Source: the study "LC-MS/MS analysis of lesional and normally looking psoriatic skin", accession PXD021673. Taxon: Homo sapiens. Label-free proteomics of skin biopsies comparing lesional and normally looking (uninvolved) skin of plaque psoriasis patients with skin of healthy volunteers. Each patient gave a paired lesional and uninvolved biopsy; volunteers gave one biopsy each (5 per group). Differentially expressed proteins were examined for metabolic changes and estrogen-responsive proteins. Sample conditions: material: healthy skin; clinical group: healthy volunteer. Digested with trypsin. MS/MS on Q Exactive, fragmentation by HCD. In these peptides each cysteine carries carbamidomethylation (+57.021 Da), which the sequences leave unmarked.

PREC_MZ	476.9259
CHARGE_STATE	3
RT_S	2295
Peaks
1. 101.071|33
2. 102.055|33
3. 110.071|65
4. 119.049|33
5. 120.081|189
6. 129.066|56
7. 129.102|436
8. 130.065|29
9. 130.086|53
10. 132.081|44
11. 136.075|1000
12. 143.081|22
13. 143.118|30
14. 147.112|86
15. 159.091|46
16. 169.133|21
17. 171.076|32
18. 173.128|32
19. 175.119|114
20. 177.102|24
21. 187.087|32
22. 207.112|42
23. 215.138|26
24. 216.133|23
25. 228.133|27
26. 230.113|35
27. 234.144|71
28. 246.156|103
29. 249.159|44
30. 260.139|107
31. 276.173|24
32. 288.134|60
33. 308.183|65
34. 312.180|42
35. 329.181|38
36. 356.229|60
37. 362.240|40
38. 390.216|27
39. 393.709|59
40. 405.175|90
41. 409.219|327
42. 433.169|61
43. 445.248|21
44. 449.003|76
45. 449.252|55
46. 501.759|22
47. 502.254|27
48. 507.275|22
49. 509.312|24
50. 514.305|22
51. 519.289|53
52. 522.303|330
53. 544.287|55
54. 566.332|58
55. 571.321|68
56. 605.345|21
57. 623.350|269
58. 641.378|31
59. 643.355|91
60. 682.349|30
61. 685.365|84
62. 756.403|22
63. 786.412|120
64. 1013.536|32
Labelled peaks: {"101.07": "internal-GA-CO", "120.08": "immonium F", "129.07": "internal-GA", "129.10": "y1-H2O", "130.09": "y1-NH3", "136.08": "immonium Y", "147.11": "y1", "159.09": "immonium W", "216.13": "y2-H2O", "228.13": "internal-GAV", "234.14": "y2", "260.14": "a2", "288.13": "b2", "312.18": "y6++", "356.23": "internal-KGAV", "362.24": "y3", "390.22": "internal-GGFK", "393.71": "y7++", "507.28": "y10++", "509.31": "y4", "544.29": "b5", "566.33": "y5", "571.32": "y11++", "605.35": "y6-H2O", "623.35": "y6", "643.36": "b6", "786.41": "y7", "1013.54": "y10"}
Candidates, best first: {"TWKGAVYGGFKSK": "99%"}
PTMs: none; Precursor error: -0.2 ppm; Matched intensity: 60%; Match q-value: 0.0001; Protein match: All-trans-retinol dehydrogenase [NAD(+)] ADH1B (ADH1B, P00325); Protein's organism: Homo sapiens